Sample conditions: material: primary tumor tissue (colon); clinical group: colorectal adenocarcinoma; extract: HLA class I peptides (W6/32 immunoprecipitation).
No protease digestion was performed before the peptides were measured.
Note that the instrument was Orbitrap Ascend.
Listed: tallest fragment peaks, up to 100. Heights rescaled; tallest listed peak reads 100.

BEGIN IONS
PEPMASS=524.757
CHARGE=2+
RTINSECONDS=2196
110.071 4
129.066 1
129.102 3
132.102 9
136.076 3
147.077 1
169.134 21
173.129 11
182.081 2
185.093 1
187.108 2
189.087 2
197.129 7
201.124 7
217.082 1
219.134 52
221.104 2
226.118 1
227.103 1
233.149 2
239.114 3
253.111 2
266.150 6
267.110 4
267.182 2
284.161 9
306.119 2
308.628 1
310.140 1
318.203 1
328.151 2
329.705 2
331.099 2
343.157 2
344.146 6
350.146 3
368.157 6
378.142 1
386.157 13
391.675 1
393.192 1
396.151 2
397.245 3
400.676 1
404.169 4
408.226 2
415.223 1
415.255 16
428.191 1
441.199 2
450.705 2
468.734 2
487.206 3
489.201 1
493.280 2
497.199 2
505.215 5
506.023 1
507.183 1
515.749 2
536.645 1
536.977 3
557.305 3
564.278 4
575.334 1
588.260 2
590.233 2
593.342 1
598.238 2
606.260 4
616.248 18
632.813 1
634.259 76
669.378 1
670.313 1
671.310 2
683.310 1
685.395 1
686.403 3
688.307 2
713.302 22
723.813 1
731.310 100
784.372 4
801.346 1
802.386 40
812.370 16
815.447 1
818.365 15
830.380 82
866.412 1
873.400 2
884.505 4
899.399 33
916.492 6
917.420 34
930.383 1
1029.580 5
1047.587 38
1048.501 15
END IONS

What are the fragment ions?
110.07 is imm. H | 132.10 is y1 | 169.13 is int PV-CO | 187.11 is int VS | 197.13 is int PV | 201.12 is y2-H2O | 219.13 is y2 | 227.10 is int EP | 239.11 is a2 | 253.11 is b4 2+ | 266.15 is int PVS-H2O | 267.11 is b2 | 284.16 is int PVS | 308.63 is b5-H2O 2+ | 310.14 is int TEP-H2O | 318.20 is y3 | 328.15 is int TEP | 350.15 is int EHT-H2O | 368.16 is int EHT | 386.16 is b3-H2O | 397.25 is y4-H2O | 404.17 is b3 | 415.26 is y4 | 487.21 is b4-H2O | 497.20 is int EHTE | 505.22 is b4 | 515.75 is p-H2O 2+ | 606.26 is a5 | 616.25 is b5-H2O | 634.26 is b5 | 713.30 is b6-H2O | 731.31 is b6 | 802.39 is a7 | 812.37 is b7-H2O | 830.38 is b7 | 899.40 is b8-H2O | 917.42 is b8 | 1048.50 is p

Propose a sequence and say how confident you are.
HEHTEPVSL, near certain